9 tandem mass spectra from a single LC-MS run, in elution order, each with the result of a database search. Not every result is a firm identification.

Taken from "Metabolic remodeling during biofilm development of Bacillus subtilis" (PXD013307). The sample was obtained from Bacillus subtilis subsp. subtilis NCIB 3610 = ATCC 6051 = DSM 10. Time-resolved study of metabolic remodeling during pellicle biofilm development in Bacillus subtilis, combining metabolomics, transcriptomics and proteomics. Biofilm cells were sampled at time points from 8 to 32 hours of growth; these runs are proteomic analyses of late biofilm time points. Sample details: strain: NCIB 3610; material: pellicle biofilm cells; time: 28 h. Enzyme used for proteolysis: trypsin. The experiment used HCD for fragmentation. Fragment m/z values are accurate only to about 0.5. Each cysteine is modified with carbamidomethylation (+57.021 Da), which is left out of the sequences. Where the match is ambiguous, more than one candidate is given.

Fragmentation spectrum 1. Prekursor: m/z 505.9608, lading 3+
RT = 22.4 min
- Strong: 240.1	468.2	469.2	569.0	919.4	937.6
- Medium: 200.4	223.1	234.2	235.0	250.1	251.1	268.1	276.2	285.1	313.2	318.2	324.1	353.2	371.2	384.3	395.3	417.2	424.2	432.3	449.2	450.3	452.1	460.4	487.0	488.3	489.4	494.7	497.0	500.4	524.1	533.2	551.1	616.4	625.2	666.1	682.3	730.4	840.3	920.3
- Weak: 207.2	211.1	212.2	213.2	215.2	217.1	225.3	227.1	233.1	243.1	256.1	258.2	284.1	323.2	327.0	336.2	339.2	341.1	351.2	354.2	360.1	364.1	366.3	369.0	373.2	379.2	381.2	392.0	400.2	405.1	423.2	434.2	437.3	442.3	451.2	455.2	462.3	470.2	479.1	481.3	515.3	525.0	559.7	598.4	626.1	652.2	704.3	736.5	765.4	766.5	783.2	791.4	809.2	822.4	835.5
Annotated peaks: -
Candidate: no confident match

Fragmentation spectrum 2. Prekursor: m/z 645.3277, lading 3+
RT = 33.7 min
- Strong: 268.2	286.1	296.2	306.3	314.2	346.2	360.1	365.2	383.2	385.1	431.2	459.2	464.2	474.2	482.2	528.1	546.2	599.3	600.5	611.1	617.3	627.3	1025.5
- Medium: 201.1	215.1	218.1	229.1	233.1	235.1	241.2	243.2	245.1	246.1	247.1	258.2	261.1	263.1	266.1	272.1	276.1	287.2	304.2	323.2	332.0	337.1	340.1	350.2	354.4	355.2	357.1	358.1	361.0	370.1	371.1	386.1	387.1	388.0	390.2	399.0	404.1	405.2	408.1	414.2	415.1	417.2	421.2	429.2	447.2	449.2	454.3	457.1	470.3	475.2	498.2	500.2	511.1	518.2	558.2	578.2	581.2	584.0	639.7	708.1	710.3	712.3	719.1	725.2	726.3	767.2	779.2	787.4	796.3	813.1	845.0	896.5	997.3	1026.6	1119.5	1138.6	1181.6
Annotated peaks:
304.2 → y(2) +ER
417.2 → y(3) +L
474.2 → y(4) +G
611.1 → y(5) +H
306.3 → y(5)^2
725.2 → y(6) +N
796.3 → y(7) +A
332.0 → b(3) +ESD
896.5 → b(8)
1025.5 → b(9) +E
1138.6 → b(10) +I
385.1 → b(4)-H2O
498.2 → b(5)-H2O
386.1 → b(4)-H2O iso1
475.2 → y(4) iso1
726.3 → y(6) iso1
1026.6 → b(9) iso1
Candidate: ESDAILRE[Dehydrated]EIANHGLER
Match probability: 0.20
Competing matches: ESDAILREE[Dehydrated]IANHGLER (prob. 0.20); ES[Dehydrated]DAILREEIANHGLER (prob. 0.15); ESD[Dehydrated]AILREEIANHGLER (prob. 0.15)

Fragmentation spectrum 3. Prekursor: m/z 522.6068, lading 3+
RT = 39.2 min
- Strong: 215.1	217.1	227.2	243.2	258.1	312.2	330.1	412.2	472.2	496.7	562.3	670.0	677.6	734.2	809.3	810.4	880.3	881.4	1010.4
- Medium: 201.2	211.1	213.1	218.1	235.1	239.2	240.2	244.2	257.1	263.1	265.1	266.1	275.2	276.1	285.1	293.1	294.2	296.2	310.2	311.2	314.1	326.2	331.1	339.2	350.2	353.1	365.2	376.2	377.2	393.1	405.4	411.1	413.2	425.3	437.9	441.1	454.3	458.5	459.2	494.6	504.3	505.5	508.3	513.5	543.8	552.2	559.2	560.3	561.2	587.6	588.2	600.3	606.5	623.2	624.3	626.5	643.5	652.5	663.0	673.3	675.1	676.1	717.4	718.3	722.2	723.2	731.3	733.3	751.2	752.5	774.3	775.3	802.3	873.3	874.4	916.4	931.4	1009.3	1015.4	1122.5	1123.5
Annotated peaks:
275.2 → y(2) +QK
412.2 → y(3) +H
559.2 → y(4) +F
722.2 → y(5) +Y
809.3 → y(6) +S
405.4 → y(6)^2
880.3 → y(7) +A
1009.3 → y(8) +E
505.5 → y(8)^2
1122.5 → y(9) +L
626.5 → y(10)^2 +E
670.0 → y(11)^2 +S
227.2 → b(2) +LI
314.1 → b(3) +S
257.1 → y(2)-H2O
296.2 → b(3)-H2O
Candidate: LISELEASYFHQK with an M+1 precursor
Match probability: 0.98

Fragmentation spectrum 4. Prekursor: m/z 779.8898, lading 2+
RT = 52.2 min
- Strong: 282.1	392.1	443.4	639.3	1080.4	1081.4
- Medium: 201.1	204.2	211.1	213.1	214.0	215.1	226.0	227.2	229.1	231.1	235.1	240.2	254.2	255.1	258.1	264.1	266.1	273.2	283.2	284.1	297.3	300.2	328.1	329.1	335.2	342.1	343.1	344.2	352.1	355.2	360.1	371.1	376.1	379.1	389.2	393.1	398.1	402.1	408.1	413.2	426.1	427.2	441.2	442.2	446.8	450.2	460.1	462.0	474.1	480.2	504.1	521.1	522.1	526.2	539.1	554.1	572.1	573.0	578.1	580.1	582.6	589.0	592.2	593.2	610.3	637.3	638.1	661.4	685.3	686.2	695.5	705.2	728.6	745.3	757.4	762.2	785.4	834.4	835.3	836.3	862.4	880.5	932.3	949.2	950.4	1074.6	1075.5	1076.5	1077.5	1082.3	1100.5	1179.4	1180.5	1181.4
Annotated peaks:
204.2 → y(2) +GK
335.2 → y(3) +M
392.1 → y(4) +G
521.1 → y(5) +E
592.2 → y(6) +A
705.2 → y(7) +I
834.4 → y(8) +E
1080.4 → y(10) +MD
1179.4 → y(11) +V
282.1 → b(3) +APL
379.1 → b(4) +P
504.1 → y(5)-NH3
932.3 → y(9)-NH3
264.1 → b(3)-H2O
460.1 → b(5)-H2O
254.2 → a(3)
450.2 → a(5)
Candidate: APLPVMDEIAEGMGK with an M+1 precursor
Match probability: 0.99

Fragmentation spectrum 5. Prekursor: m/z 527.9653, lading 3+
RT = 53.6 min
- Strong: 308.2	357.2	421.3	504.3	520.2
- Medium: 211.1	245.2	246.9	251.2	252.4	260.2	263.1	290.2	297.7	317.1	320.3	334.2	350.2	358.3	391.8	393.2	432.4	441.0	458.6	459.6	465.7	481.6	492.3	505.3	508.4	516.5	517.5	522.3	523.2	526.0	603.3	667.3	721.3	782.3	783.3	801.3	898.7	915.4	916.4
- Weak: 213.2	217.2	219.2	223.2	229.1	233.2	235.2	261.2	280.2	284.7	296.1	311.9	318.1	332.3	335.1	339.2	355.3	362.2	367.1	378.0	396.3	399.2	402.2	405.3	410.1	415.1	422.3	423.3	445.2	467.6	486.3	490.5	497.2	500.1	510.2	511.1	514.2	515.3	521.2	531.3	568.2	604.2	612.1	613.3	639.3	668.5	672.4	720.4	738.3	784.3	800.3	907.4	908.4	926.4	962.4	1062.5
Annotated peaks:
260.2 → y(2) +LK
357.2 → y(3) +P
504.3 → y(4) +F
603.3 → y(5) +V
672.4 → y(6) +S[Dehydrated]
915.4 → y(8) +DQ
1062.5 → y(9) +F
308.2 → b(3) +GIH
421.3 → b(4) +L
211.1 → b(4)^2
520.2 → b(5) +V
667.3 → b(6) +F
334.2 → b(6)^2
613.3 → b(11)^2
339.2 → y(3)-H2O
486.3 → y(4)-H2O
290.2 → b(3)-H2O
280.2 → a(3)
393.2 → a(4)
492.3 → a(5)
391.8 → b(7)^2 or y(7)-H2O^2
358.3 → y(3) iso1
422.3 → b(4) iso1
505.3 → y(4) iso1
521.2 → b(5) iso1
Candidate: GIHLVFDQS[Dehydrated]VFPLK
Match probability: 0.85

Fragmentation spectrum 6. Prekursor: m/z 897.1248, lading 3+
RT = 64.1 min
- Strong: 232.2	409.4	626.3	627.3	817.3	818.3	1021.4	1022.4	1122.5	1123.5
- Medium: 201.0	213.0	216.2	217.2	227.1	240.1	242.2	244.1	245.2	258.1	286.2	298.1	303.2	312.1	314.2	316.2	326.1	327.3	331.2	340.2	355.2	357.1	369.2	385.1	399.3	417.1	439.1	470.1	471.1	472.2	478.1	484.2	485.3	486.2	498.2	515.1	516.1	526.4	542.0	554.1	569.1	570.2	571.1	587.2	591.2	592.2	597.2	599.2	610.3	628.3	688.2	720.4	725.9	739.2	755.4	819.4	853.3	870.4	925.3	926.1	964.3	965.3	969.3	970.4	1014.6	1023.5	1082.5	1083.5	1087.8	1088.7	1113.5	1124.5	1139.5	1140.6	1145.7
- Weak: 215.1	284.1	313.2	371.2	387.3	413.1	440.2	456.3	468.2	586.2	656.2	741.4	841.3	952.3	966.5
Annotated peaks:
232.2 → y(2) +GR
478.1 → y(4) +MD
591.2 → y(5) +I
720.4 → y(6) +E
817.3 → y(7) +P
409.4 → y(7)^2
964.3 → y(8) +F
1021.4 → y(9) +G
1122.5 → y(10) +T
227.1 → b(2) +LL
355.2 → b(3) +Q
484.2 → b(4) +E
599.2 → b(5) +N[Deamidated]
656.2 → b(6) +G
755.4 → b(7) +V
870.4 → b(8) +D
969.3 → b(9) +V
1082.5 → b(10) +I
1139.5 → b(11) +G
215.1 → y(2)-NH3
853.3 → b(8)-NH3
952.3 → b(9)-NH3
456.3 → a(4)
592.2 → y(5) iso1
818.3 → y(7) iso1
965.3 → y(8) iso1
970.4 → b(9) iso1
1083.5 → b(10) iso1
1123.5 → y(10) iso1
1140.6 → b(11) iso1
Candidate: LLQEN[Deamidated]GVDVIGISEVTGFPEIMDGR
Match probability: 0.90

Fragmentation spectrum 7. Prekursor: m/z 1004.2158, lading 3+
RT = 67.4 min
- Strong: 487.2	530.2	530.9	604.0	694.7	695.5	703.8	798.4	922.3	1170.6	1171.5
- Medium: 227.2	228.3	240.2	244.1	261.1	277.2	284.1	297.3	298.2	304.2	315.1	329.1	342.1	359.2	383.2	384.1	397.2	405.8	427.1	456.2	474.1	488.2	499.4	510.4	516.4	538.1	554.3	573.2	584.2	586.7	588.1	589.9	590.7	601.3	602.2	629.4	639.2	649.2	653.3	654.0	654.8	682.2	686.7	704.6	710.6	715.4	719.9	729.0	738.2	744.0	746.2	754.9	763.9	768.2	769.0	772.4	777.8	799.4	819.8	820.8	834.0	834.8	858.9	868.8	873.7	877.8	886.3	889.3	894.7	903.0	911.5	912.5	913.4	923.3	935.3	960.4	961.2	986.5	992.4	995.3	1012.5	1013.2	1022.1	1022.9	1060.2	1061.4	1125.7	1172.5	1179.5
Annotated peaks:
359.2 → y(3) +ALR
487.2 → y(5) +GA
602.2 → y(6) +N[Deamidated]
715.4 → y(7) +I
960.4 → y(10) +SSA
1170.6 → y(12) +PL
903.0 → y(18)^2
227.2 → b(2) +LI
383.2 → b(3) +R
922.3 → b(8)
530.2 → b(9)^2 +H
604.0 → b(10)^2 +F
653.3 → b(11)^2 +V
703.8 → b(12)^2 +T
834.0 → b(14)^2 +FL
488.2 → y(5) iso1
923.3 → b(8) iso1
Candidate: LIRPEEIAHFVTFLSSPLSSAIN[Deamidated]GAALR
Match probability: 0.95

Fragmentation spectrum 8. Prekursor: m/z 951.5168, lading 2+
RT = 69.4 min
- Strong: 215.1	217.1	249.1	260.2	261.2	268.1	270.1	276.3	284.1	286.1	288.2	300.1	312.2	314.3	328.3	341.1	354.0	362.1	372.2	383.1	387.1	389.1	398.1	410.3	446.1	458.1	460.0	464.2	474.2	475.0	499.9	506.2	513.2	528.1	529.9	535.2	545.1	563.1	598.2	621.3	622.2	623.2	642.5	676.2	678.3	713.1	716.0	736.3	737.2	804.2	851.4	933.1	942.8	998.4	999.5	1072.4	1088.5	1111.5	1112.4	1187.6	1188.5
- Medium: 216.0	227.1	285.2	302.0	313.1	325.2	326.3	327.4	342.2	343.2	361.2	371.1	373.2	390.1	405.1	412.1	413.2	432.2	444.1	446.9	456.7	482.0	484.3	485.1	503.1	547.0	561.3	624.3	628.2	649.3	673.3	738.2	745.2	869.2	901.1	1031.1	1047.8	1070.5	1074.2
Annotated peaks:
361.2 → y(3) +SVR
474.2 → y(4) +L
621.3 → y(5) +F
736.3 → y(6) +D
851.4 → y(7) +D
998.4 → y(8) +F
1111.5 → y(9) +L
464.2 → b(4)
563.1 → b(5) +V
676.2 → b(6) +I
737.2 → y(6) iso1
1112.4 → y(9) iso1
Candidate: KFTSVINLFDDFLSVR with an M+1 precursor
Match probability: 0.98

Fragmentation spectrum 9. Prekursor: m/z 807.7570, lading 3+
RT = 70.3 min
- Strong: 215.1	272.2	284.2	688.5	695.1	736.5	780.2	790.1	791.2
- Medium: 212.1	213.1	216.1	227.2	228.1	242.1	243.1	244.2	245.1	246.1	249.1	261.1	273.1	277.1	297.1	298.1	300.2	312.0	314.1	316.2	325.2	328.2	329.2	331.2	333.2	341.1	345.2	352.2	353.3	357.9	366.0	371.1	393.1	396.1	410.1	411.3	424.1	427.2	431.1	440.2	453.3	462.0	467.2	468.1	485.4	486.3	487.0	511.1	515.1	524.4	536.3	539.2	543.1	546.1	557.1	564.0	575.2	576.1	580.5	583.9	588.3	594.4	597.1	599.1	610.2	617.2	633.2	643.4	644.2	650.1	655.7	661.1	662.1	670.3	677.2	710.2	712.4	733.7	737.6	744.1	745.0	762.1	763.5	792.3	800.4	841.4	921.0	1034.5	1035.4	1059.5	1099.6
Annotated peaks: -
Candidate: not identified